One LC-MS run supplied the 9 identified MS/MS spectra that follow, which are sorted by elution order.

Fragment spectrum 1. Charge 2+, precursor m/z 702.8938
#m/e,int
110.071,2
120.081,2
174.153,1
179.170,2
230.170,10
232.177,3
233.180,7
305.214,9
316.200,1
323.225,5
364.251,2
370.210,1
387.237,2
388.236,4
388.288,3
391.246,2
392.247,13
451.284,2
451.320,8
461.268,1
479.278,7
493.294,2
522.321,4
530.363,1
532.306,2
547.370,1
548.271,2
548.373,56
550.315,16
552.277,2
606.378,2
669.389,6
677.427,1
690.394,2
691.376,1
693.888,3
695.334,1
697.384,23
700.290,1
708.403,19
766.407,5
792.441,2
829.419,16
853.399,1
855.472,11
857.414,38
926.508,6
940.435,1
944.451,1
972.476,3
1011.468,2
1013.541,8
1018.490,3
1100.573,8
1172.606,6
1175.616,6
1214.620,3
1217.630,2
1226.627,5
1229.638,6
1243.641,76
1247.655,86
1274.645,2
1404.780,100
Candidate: [TMTpro]-SSAFC[Carbamidomethyl]PK[TMTpro] (secure)
Calculated monoisotopic mass: 1403.7728 Da
Observed mass: 1403.773 Da
Residues the ladder does not order: none
Peak identities: 120.08 -> immonium F, 305.21 -> whole tag, 364.25 -> a(1), 392.25 -> b(1), 451.28 -> a(2), 451.32 -> y(1), 461.27 -> b(2)-H2O, 479.28 -> b(2), 522.32 -> a(3), 530.36 -> y(2)-H2O, 532.31 -> b(3)-H2O, 548.37 -> y(2), 550.32 -> b(3), 669.39 -> a(4), 690.39 -> y(3)-H2O, 691.38 -> y(3)-NH3, 693.89 -> parent-H2O++, 697.38 -> b(4), 708.40 -> y(3), 829.42 -> a(5), 855.47 -> y(4), 857.41 -> b(5), 926.51 -> y(5), 1013.54 -> y(6), 1404.78 -> parent

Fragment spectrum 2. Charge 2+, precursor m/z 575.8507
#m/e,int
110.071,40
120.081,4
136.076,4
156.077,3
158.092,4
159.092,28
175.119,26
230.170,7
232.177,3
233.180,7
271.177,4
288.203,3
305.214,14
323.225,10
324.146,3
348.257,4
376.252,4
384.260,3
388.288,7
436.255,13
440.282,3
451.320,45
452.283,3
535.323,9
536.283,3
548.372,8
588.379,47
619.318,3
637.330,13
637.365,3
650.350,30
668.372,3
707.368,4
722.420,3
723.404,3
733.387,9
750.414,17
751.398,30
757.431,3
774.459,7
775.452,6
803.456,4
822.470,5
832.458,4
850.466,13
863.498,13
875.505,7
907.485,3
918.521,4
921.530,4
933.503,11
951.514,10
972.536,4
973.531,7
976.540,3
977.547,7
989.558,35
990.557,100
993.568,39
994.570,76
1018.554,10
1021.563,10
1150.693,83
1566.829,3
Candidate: [TMTpro]-AC[Carbamidomethyl]TILLR (probable)
Calculated monoisotopic mass: 1149.6865 Da
Observed mass: 1149.687 Da
Residues the ladder does not order: none
Peak identities: 158.09 -> y(1)-NH3, 175.12 -> y(1), 271.18 -> y(2)-NH3, 288.20 -> y(2), 305.21 -> whole tag, 348.26 -> a(1), 376.25 -> b(1), 384.26 -> y(3)-NH3, 536.28 -> b(2), 619.32 -> b(3)-H2O, 637.33 -> b(3), 722.42 -> a(4), 750.41 -> b(4), 775.45 -> y(6), 863.50 -> b(5), 1150.69 -> parent

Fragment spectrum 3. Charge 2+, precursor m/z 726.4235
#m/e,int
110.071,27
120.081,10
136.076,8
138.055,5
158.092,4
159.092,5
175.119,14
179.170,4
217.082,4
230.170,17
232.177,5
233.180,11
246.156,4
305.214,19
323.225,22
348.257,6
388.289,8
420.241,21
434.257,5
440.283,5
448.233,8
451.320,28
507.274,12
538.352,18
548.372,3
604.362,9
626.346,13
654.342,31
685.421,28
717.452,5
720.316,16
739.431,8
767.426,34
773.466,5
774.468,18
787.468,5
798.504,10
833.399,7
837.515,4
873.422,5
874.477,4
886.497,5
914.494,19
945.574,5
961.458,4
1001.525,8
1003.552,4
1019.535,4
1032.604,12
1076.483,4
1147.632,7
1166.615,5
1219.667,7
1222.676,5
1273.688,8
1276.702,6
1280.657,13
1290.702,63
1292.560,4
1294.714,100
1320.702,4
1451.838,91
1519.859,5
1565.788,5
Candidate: [TMTpro]-DSFIFSK[TMTpro] (secure)
Calculated monoisotopic mass: 1450.8317 Da
Observed mass: 1450.832 Da
Residues the ladder does not order: none
Peak identities: 120.08 -> immonium F, 305.21 -> whole tag, 420.24 -> b(1), 451.32 -> y(1), 507.27 -> b(2), 538.35 -> y(2), 626.35 -> a(3), 654.34 -> b(3), 685.42 -> y(3), 739.43 -> a(4), 767.43 -> b(4), 798.50 -> y(4), 886.50 -> a(5), 914.49 -> b(5), 945.57 -> y(5), 1001.53 -> b(6), 1032.60 -> y(6), 1451.84 -> parent
Apparently also in the isolation window: [TMTpro]-ELGLGLSEDQISEEEAR (3+), giving 175.12 -> y(1), 246.16 -> y(2), 604.36 -> b(3), 720.32 -> y(6), 774.47 -> b(5), 833.40 -> y(7), 961.46 -> y(8), 1076.48 -> y(9), 1292.56 -> y(11)

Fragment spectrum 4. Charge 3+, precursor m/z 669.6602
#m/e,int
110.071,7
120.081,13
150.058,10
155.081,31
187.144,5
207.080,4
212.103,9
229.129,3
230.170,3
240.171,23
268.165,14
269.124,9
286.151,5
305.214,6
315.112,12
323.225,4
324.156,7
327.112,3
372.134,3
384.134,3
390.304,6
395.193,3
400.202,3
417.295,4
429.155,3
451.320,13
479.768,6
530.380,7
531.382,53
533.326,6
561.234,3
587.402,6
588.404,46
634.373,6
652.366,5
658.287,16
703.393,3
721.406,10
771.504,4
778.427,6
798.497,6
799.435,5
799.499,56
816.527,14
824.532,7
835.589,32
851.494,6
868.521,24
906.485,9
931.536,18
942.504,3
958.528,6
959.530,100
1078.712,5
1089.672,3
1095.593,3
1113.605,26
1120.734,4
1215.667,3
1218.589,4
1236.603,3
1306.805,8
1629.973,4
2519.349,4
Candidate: [TMTpro]-LDTSGQQDSLPPEAGGM (probable)
Calculated monoisotopic mass: 2005.9587 Da
Observed mass: 2005.959 Da
Residues the ladder does not order: L1-D2, Q7-S9, P12-G15
Peak identities: 150.06 -> y(1), 207.08 -> y(2), 305.21 -> whole tag, 390.30 -> a(1), 533.33 -> b(2), 561.23 -> y(6), 634.37 -> b(3), 658.29 -> y(7), 703.39 -> b(4)-H2O, 721.41 -> b(4), 778.43 -> b(5), 906.49 -> b(6), 1218.59 -> b(9)-H2O, 1236.60 -> b(9)

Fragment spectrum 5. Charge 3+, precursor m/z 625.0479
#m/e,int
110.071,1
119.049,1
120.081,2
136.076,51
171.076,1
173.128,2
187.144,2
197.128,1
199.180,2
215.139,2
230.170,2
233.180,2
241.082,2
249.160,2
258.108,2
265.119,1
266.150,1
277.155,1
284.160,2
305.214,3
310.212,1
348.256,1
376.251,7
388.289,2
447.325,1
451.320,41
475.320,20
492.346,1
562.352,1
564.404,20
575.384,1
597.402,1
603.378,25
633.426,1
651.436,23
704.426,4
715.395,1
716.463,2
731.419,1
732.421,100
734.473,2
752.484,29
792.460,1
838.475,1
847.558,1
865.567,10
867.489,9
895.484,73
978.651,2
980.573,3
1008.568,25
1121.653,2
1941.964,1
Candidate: [TMTpro]-AVQEYIITSIK[TMTpro] (secure)
Calculated monoisotopic mass: 1872.1217 Da
Observed mass: 1872.122 Da
Residues the ladder does not order: none
Peak identities: 136.08 -> immonium Y, 187.14 -> int. IT-CO, 197.13 -> int. IT-H2O, 215.14 -> int. IT, 249.16 -> int. YI-CO, 258.11 -> int. QE, 277.16 -> int. YI, 305.21 -> whole tag, 348.26 -> a(1), 376.25 -> b(1), 447.33 -> a(2), 451.32 -> y(1), 475.32 -> b(2), 562.35 -> y(7)-H2O++, 564.40 -> y(2), 575.38 -> a(3), 603.38 -> b(3), 633.43 -> y(3)-H2O, 651.44 -> y(3), 704.43 -> a(4), 715.40 -> b(4)-NH3, 732.42 -> b(4), 734.47 -> y(4)-H2O, 752.48 -> y(4), 847.56 -> y(5)-H2O, 865.57 -> y(5), 867.49 -> a(5), 895.48 -> b(5), 978.65 -> y(6), 980.57 -> a(6), 1008.57 -> b(6), 1121.65 -> b(7)

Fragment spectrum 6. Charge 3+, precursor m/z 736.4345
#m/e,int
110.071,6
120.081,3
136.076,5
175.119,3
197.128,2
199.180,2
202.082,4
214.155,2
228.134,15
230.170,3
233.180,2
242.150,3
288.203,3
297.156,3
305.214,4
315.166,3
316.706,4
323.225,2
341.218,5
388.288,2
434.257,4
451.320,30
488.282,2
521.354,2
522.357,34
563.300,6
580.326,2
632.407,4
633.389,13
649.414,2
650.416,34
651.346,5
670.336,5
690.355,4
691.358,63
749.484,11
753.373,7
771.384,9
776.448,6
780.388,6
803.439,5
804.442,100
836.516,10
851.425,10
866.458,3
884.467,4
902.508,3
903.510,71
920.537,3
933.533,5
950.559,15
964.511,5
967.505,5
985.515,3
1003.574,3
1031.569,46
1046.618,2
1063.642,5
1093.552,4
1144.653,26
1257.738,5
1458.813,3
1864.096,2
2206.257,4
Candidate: [TMTpro]-EEQIVQLLNSVQAK[TMTpro] (secure)
Calculated monoisotopic mass: 2206.2818 Da
Observed mass: 2206.282 Da
Residues the ladder does not order: none
Peak identities: 202.08 -> int. NS, 214.16 -> int. QI-CO, 228.13 -> int. VQ, 242.15 -> int. QI, 297.16 -> int. LNS-H2O, 305.21 -> whole tag, 315.17 -> int. LNS, 341.22 -> int. QIV, 434.26 -> b(1), 451.32 -> y(1), 522.36 -> y(2), 563.30 -> b(2), 632.41 -> y(3)-H2O, 633.39 -> y(3)-NH3, 650.42 -> y(3), 691.36 -> b(3), 749.48 -> y(4), 776.45 -> a(4), 804.44 -> b(4), 836.52 -> y(5), 903.51 -> b(5), 933.53 -> y(6)-NH3, 950.56 -> y(6), 1003.57 -> a(6), 1031.57 -> b(6), 1046.62 -> y(7)-NH3, 1063.64 -> y(7), 1144.65 -> b(7), 1257.74 -> b(8), 1458.81 -> b(10)

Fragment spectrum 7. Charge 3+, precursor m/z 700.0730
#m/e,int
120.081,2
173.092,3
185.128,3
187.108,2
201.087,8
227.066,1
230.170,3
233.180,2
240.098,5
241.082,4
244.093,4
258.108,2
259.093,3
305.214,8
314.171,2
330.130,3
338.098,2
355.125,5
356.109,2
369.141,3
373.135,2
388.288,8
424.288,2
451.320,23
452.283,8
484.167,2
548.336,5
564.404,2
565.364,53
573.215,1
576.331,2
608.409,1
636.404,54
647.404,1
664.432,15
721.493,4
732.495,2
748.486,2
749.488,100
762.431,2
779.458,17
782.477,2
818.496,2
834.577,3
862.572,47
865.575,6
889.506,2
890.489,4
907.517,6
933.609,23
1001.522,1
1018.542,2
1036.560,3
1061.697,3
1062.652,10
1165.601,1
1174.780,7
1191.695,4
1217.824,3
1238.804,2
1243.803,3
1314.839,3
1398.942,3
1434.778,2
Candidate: [TMTpro]-FLALLAEEQDVNK[TMTpro] (secure)
Calculated monoisotopic mass: 2097.1967 Da
Observed mass: 2097.197 Da
Residues the ladder does not order: V11-N12
Peak identities: 120.08 -> immonium F, 173.09 -> int. AE-CO, 185.13 -> int. LA, 201.09 -> int. AE, 240.10 -> int. EQ-H2O, 241.08 -> int. EE-H2O, 244.09 -> int. QD, 258.11 -> int. EQ, 259.09 -> int. EE, 305.21 -> whole tag, 314.17 -> int. LAE, 330.13 -> int. AEE, 355.13 -> int. EQD-H2O, 373.14 -> int. EQD, 424.29 -> a(1), 451.32 -> y(1), 452.28 -> b(1), 548.34 -> y(2)-NH3, 565.36 -> b(2), 608.41 -> a(3), 636.40 -> b(3), 647.40 -> y(3)-NH3, 664.43 -> y(3), 721.49 -> a(4), 749.49 -> b(4), 762.43 -> y(4)-NH3, 779.46 -> y(4), 834.58 -> a(5), 862.57 -> b(5), 889.51 -> y(5)-H2O, 890.49 -> y(5)-NH3, 907.52 -> y(5), 933.61 -> b(6), 1018.54 -> y(6)-H2O, 1036.56 -> y(6), 1062.65 -> b(7), 1165.60 -> y(7), 1191.70 -> b(8), 1434.78 -> b(10)

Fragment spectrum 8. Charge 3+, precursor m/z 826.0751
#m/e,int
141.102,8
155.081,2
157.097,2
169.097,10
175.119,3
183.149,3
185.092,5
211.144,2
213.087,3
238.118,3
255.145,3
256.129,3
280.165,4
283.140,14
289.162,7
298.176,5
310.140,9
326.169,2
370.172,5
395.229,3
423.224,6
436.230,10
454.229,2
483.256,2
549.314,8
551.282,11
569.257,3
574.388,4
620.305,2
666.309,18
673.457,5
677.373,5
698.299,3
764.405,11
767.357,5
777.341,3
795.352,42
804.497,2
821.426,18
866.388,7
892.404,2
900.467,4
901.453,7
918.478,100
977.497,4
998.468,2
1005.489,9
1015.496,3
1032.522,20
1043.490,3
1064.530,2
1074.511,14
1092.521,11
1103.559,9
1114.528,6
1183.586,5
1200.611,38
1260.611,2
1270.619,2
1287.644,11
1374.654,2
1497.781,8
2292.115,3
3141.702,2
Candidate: [Acetyl]-AAPPDLQDEPLSPANPGSQLFGGR (secure)
Calculated monoisotopic mass: 2475.2030 Da
Observed mass: 2475.203 Da
Residues the ladder does not order: A1-A2, P3-E9, P10-L11
Peak identities: 141.10 -> int. AP-CO, 155.08 -> int. PG, 157.10 -> a(2), 169.10 -> int. AP, 175.12 -> y(1), 183.15 -> int. PL-CO, 185.09 -> b(2), 211.14 -> int. PL, 213.09 -> int. PD, 238.12 -> int. SPA-H2O, 256.13 -> int. SPA, 280.17 -> int. PLS-H2O, 283.14 -> int. PAN, 289.16 -> y(3), 298.18 -> int. PLS, 310.14 -> int. PPD, 326.17 -> int. PDL, 370.17 -> int. SPAN, 395.23 -> int. PLSP, 423.22 -> int. PPDL, 436.23 -> y(4), 454.23 -> int. PDLQ, 483.26 -> int. PGSQL, 549.31 -> y(5), 551.28 -> int. PPDLQ, 569.26 -> int. PDLQD, 666.31 -> int. PPDLQD, 677.37 -> y(6), 698.30 -> int. PDLQDE, 764.41 -> y(7), 821.43 -> y(8), 900.47 -> y(9)-H2O, 901.45 -> y(9)-NH3, 918.48 -> y(9), 1015.50 -> y(10)-NH3, 1032.52 -> y(10), 1103.56 -> y(11), 1183.59 -> y(12)-NH3, 1200.61 -> y(12), 1270.62 -> y(13)-NH3, 1287.64 -> y(13), 1497.78 -> y(15), 2292.12 -> y(22)

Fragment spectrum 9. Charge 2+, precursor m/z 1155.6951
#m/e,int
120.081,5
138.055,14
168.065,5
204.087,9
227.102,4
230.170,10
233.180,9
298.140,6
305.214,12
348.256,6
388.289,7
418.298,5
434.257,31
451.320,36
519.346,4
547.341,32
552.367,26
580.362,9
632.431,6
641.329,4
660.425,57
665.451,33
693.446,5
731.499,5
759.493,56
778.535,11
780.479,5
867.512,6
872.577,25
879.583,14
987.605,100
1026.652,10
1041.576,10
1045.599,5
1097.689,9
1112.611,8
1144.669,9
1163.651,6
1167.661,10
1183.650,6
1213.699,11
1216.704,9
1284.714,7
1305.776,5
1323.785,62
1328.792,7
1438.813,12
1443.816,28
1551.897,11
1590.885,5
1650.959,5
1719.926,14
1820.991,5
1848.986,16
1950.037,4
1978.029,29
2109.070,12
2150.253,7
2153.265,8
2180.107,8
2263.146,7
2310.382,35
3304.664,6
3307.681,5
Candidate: [TMTpro]-ELLVLDPEAFTILTK[TMTpro] (secure)
Calculated monoisotopic mass: 2309.3743 Da
Observed mass: 2309.376 Da
Residues the ladder does not order: P7-E8
Peak identities: 120.08 -> immonium F, 227.10 -> int. PE, 298.14 -> int. PEA, 305.21 -> whole tag, 434.26 -> b(1), 451.32 -> y(1), 519.35 -> a(2), 547.34 -> b(2), 552.37 -> y(2), 632.43 -> a(3), 660.43 -> b(3), 665.45 -> y(3), 731.50 -> a(4), 759.49 -> b(4), 778.54 -> y(4), 872.58 -> b(5), 879.58 -> y(5), 987.61 -> b(6), 1026.65 -> y(6), 1097.69 -> y(7), 1213.70 -> b(8), 1305.78 -> y(9)-H2O, 1323.79 -> y(9), 1438.81 -> y(10), 1551.90 -> y(11), 1650.96 -> y(12), 2310.38 -> parent

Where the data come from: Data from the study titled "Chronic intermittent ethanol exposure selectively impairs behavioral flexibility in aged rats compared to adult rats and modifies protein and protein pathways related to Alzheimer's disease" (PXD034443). Biological source: Rattus norvegicus. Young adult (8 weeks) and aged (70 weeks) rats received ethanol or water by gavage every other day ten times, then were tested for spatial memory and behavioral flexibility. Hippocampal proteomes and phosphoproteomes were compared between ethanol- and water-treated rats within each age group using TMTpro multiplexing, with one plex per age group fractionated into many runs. The sample: material: hippocampus; time: aged (70 weeks old at start); tmt mix: ethanol gavage and water gavage rats; fraction: 11. The proteins underwent trypsin digestion. What were the spectra measured on? Q Exactive HF.